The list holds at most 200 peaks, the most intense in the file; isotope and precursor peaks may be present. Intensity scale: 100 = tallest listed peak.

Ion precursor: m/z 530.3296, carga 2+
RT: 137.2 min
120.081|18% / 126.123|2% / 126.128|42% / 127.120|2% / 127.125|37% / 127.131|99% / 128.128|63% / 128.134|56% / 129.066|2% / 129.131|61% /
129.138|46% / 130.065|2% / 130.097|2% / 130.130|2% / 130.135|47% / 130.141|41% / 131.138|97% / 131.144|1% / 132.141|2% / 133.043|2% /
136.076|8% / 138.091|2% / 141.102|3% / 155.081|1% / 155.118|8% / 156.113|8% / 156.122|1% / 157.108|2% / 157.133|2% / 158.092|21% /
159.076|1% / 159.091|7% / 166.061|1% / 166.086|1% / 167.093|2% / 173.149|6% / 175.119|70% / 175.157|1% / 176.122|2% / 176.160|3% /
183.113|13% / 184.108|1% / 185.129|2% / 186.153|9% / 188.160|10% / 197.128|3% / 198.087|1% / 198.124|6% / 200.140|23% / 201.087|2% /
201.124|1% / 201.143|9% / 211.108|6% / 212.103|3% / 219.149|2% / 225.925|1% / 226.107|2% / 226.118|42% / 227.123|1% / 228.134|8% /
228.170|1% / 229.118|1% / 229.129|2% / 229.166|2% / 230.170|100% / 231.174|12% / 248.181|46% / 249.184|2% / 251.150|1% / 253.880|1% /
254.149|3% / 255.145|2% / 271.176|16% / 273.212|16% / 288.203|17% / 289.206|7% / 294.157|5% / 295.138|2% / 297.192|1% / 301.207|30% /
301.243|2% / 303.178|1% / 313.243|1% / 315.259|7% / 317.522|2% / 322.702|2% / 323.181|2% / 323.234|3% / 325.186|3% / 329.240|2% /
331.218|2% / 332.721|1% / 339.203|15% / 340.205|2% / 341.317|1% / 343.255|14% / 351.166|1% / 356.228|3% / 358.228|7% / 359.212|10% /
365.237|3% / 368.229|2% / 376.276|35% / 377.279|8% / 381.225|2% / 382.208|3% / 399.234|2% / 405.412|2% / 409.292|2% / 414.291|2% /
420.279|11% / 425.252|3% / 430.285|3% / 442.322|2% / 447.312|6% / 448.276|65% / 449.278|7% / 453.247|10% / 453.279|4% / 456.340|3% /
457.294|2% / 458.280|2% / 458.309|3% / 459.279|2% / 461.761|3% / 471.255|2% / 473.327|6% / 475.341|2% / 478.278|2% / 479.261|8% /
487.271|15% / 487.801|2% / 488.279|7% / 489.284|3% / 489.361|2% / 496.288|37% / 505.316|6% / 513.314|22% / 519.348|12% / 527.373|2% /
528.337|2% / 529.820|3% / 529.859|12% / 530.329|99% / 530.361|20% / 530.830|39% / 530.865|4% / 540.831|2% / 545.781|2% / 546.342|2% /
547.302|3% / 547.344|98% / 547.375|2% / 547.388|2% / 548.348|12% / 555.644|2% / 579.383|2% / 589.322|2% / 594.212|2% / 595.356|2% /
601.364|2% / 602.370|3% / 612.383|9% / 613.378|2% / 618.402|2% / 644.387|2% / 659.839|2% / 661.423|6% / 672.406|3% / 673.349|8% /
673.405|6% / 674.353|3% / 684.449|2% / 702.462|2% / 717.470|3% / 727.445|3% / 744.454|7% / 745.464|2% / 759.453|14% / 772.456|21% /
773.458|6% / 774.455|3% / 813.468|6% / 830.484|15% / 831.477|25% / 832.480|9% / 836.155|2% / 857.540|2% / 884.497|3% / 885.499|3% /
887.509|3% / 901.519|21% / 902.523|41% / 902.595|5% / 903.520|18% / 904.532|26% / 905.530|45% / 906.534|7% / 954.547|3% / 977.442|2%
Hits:
  (tmt)-AFVPQLR - highly likely, 90%
PTMs: a TMT 6/10/11-plex tag on the N-terminus; Formula: C47[13C]4H83N12[15N]O11; Theoretical neutral mass: 1058.6440 Da; Explained intensity: 62%; Backbone bonds with an ion: 5 of 6; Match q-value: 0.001; Measured neutral mass: 1058.645 Da; Order taken from the database: P4-Q5
Interpreted peaks:
- 120.081: immonium F
- 126.123: reporter
- 126.128: reporter
- 127.120: reporter
- 127.125: reporter
- 127.131: reporter
- 128.128: reporter
- 128.134: reporter
- 129.131: reporter
- 129.138: reporter
- 130.130: reporter
- 130.135: reporter
- 130.141: reporter
- 131.138: reporter
- 131.144: reporter
- 132.141: reporter isotope
- 157.108: y_1-H2O
- 158.092: y_1-NH3
- 175.119: y_1
- 176.122: y_1 isotope
- 230.170: cleaved tag
- 231.174: cleaved tag isotope
- 271.176: y_2-NH3
- 273.212: a_1
- 288.203: y_2
- 289.206: y_2 isotope
- 301.207: b_1
- 325.186: int VPQ
- 339.203: int PQL
- 340.205: int PQL isotope
- 399.234: y_3-NH3
- 420.279: a_2
- 448.276: b_2
- 449.278: b_2 isotope
- 496.288: y_4-NH3
- 513.314: y_4
- 519.348: a_3
- 530.329: prec++
- 530.830: prec++ isotope
- 547.344: b_3
- 548.348: b_3 isotope
- 595.356: y_5-NH3
- 612.383: y_5
- 759.453: y_6
- 772.456: b_5
- 773.458: b_5 isotope
- 774.455: b_5 2nd isotope

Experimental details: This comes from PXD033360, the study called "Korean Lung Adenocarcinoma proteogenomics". The material is from Homo sapiens. Experimental condition: material: lung tissue; clinical group: never-smoker lung adenocarcinoma without EGFR or ALK alteration; extract: tryptic peptides, high-pH reversed-phase fraction, global proteome; fraction: 19. Digestion: trypsin. Spectra were recorded on Q Exactive using HCD fragmentation.